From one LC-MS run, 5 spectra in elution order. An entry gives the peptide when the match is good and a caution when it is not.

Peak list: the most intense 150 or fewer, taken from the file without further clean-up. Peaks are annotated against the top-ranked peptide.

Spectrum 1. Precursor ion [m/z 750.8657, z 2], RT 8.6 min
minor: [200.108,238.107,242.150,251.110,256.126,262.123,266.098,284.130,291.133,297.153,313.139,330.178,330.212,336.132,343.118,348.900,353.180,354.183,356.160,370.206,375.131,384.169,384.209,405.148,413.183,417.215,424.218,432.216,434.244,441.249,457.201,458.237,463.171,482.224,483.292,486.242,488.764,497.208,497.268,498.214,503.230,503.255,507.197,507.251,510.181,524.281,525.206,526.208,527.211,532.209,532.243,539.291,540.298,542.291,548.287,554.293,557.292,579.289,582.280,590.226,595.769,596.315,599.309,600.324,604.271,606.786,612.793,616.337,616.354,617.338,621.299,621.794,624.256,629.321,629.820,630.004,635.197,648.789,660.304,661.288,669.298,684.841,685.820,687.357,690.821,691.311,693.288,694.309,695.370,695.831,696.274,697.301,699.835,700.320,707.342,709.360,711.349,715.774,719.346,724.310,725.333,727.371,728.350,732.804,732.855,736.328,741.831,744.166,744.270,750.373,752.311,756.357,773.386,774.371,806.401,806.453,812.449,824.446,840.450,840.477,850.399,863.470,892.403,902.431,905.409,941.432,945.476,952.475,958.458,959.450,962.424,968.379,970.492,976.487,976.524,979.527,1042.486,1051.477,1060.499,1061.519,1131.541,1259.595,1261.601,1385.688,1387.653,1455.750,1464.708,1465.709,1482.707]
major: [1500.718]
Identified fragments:
417.215  y3
532.243  y4
661.288  y5
774.371  y6
902.431  y7
959.450  y8
1060.499  y9
1131.541  y10
1259.595  y11
1387.653  y12
242.150  b2
370.206  b3
441.249  b4
542.291  b5
599.309  b6
727.371  b7
840.450  b8
756.357  y6-H2O
941.432  y8-H2O
1042.486  y9-H2O
621.299  y11-H2O 2+
685.820  y12-NH3 2+
353.180  b3-NH3
424.218  b4-NH3
524.281  b5-H2O
582.280  b6-NH3
709.360  b7-H2O
952.475  b9-NH3
354.183  b3-NH3 M+1
621.794  y11-H2O 2+ M+1
Sequences that fit: {"LQQATGQLEN[Deamidated]NQR": "favoured, 80%", "LQQATGQLENN[Deamidated]QR": "outside chance, 5%"}
Too few site-determining ions to place the modification firmly.

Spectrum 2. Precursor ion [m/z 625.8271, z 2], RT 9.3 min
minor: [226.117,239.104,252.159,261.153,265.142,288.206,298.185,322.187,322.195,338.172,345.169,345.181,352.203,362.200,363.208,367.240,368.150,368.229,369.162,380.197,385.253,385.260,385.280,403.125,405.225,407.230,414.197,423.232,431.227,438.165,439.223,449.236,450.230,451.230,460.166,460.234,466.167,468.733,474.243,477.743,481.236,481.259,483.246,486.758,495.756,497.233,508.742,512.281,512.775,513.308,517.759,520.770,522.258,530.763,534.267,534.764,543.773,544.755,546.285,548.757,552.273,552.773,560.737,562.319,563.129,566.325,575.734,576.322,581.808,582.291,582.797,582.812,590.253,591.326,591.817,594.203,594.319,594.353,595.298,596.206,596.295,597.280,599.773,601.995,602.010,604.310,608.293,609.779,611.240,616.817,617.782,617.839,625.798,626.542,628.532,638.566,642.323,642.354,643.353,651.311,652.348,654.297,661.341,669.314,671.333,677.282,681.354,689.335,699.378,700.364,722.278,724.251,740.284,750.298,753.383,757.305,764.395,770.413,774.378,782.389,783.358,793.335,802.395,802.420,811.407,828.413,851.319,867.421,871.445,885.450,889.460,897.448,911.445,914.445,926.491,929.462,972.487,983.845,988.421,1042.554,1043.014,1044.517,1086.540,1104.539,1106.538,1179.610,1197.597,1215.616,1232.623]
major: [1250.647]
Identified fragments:
261.153  y2
362.200  y3
449.236  y4
562.319  y5
699.378  y6
828.413  y7
929.462  y8
1042.554  y9
1179.610  y10
322.187  b3
423.232  b4
552.273  b5
689.335  b6
345.169  b6 2+
802.420  b7
889.460  b8
495.756  b9 2+
1104.539  b10
431.227  y4-H2O
512.775  y9-H2O 2+
405.225  b4-H2O
534.267  b5-H2O
871.445  b8-H2O
972.487  b9-H2O
1086.540  b10-H2O
543.773  b10-H2O 2+
661.341  a6
616.817  parent-H2O 2+
1250.647  parent
481.236  int HLTE
Sequences that fit: {"AHLTEHLSTNK": "secure, 99%"}
Elemental formula: C53H87N17O18; Error: -1.5 ppm; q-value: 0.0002

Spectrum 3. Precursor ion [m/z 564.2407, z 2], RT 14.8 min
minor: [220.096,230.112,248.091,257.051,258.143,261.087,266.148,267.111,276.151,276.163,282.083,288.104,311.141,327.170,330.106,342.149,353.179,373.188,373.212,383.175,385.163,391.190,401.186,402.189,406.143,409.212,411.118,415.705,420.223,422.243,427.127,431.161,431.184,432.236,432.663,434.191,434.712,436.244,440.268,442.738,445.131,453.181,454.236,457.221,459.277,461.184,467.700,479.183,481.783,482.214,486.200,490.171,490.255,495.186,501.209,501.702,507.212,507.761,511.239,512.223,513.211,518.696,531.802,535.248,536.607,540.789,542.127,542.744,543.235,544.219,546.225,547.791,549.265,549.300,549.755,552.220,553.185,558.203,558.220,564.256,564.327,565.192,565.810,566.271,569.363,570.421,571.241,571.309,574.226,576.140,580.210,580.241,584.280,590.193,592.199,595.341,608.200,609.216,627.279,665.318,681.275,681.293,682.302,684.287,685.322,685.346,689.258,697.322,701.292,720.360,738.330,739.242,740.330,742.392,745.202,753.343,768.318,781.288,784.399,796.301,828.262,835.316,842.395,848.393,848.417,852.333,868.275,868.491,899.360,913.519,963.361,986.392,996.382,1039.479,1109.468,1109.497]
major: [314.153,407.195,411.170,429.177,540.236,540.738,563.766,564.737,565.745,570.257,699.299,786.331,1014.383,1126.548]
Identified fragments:
276.151  y2
407.195  y3
570.257  y4
699.299  y5
786.331  y6
1014.383  y8
342.149  b3
429.177  b4
558.220  b5
852.333  b7
258.143  y2-H2O
681.293  y5-H2O
768.318  y6-H2O
899.360  y7-H2O
996.382  y8-H2O
411.170  b4-H2O
963.361  b8-H2O
314.153  a3
401.186  a4
261.087  int ME
402.189  a4 M+1
682.302  y5-H2O M+1
Sequences that fit: {"ID[Dehydrated]MSEYMEK": "uncertain, 55%", "IDMS[Dehydrated]EYMEK": "outside chance, 25%", "anything else": "outside chance, 20%"}
Too few site-determining ions to place the modification firmly.

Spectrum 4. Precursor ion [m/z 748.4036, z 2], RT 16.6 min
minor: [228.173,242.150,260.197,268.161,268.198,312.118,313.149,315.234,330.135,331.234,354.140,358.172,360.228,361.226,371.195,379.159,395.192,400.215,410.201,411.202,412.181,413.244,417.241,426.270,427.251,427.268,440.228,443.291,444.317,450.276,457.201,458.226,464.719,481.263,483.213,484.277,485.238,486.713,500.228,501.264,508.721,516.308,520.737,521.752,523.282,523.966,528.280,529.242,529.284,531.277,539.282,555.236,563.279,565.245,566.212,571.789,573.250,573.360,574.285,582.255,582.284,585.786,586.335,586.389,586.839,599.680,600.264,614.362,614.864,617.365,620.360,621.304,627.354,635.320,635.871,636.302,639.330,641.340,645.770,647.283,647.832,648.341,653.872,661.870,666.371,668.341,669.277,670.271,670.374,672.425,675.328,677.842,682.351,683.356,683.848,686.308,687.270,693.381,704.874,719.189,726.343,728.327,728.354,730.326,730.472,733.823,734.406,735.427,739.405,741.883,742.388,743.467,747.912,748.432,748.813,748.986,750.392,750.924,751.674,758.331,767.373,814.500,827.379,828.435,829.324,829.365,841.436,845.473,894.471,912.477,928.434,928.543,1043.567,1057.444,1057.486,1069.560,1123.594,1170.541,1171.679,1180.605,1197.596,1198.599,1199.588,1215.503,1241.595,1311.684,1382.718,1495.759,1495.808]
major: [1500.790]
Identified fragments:
360.228  y3
417.241  y4
516.308  y5
617.365  y6
845.473  y8
1198.599  y12
1311.684  y13
1382.718  y14
426.270  b4
523.282  b5
400.215  y4-NH3
828.435  y8-NH3
1180.605  y12-H2O
647.832  y13-NH3 2+
563.279  b6-NH3
739.405  parent-H2O 2+
1495.808  parent
Sequences that fit: {"LALQN[Ammonia-loss]GADLTVGNVK": "outside chance, 20%", "LALQ[Ammonia-loss]NGADLTVGNVK": "outside chance, 15%", "anything else": "favoured, 65%"}
Too few site-determining ions to place the modification firmly.

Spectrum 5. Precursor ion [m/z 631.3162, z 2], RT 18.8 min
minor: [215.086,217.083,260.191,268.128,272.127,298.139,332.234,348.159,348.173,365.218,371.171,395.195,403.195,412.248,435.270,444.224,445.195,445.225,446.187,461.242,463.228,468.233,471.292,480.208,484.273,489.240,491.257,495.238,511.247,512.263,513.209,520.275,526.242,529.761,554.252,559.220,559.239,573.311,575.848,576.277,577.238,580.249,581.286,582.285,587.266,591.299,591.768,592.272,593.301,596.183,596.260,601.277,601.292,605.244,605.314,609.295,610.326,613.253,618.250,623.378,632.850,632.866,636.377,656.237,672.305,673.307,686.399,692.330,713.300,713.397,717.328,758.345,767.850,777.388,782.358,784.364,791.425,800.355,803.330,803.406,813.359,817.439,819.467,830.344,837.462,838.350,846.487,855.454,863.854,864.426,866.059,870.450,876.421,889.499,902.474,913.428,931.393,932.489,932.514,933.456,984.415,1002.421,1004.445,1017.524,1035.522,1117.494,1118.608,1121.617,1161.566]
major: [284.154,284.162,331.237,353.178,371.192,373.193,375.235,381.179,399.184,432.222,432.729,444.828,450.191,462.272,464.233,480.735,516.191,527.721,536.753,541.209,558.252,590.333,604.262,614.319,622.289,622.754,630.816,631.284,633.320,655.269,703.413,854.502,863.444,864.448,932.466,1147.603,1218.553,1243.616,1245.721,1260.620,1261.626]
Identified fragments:
260.191  y2
331.237  y3
462.272  y4
590.333  y5
703.413  y6
863.444  y7
432.222  y7 2+
932.466  y8
217.083  b2
399.184  b4
559.220  b5
672.305  b6
800.355  b7
931.393  b8
1002.421  b9
573.311  y5-NH3
686.399  y6-NH3
381.179  b4-H2O
541.209  b5-H2O
782.358  b7-H2O
984.415  b9-H2O
371.192  a4
1261.626  parent
298.139  int DLS[Dehydrated]
444.224  int LQMA
864.448  y7 M+1
Sequences that fit: {"TDLS[Dehydrated]C[Carbamidomethyl]LQMALK": "probable, 85%", "anything else": "outside chance, 15%"}
Elemental formula: C53H92N14O17S2; Error: -2.2 ppm; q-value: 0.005

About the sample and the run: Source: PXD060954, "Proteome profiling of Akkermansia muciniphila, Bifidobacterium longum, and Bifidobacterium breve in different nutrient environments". Organism: Akkermansia muciniphila ATCC BAA-835. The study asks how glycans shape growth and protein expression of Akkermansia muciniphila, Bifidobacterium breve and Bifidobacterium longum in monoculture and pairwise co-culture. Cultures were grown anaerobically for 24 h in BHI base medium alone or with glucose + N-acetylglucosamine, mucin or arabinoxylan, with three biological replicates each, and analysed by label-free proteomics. Recorded for this sample: strain: ATCC BAA-835; treatment: monoculture; medium: BHI base medium; material: cell pellet; time: 24 h. The digestion used trypsin. Which instrument? timsTOF Pro.